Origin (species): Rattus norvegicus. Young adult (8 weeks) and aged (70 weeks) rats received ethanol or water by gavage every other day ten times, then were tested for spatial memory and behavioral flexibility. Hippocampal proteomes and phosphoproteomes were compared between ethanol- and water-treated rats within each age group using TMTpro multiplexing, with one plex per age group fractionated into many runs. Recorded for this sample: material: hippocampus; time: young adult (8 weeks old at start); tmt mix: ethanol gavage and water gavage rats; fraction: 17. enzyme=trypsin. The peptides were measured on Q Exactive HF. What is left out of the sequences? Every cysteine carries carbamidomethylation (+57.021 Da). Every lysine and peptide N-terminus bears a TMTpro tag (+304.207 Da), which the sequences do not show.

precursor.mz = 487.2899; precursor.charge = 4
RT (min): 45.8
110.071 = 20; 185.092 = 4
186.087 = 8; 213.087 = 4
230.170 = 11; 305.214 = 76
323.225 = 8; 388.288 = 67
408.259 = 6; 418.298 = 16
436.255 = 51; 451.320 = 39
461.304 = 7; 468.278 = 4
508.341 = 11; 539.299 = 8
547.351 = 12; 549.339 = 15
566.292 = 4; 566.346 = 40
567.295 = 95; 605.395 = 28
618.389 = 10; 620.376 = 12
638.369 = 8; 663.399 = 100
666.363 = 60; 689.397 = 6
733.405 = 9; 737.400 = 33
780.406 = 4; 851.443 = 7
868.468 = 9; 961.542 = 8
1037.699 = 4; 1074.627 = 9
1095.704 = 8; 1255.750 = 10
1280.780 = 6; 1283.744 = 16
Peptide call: MMVANKPDK - very high, 99%
Modified residues: only the fixed ones; Chemical formula: C67[13C]21H151N15[15N]6O22S2; Mass error: -0.3 ppm; Matched intensity: 71%; Bonds covered: 8 of 8; Observed mass: 1945.130 Da; Order not shown by the fragments: none
Peak identities: PD-CO internal at 185.092, AN internal at 186.087, PD internal at 213.087, tag ion at 305.214, a(1) at 408.259, b(1) at 436.255, y(1) at 451.320, a(2) at 539.299, NK internal at 547.351, y(2) at 566.346, b(2) at 567.295, ANK internal at 618.389, a(3) at 638.369, y(3) at 663.399, b(3) at 666.363, b(4) at 737.400, b(5) at 851.443, y(4) at 1095.704, a(6) at 1255.750, y(6) at 1280.780, b(6) at 1283.744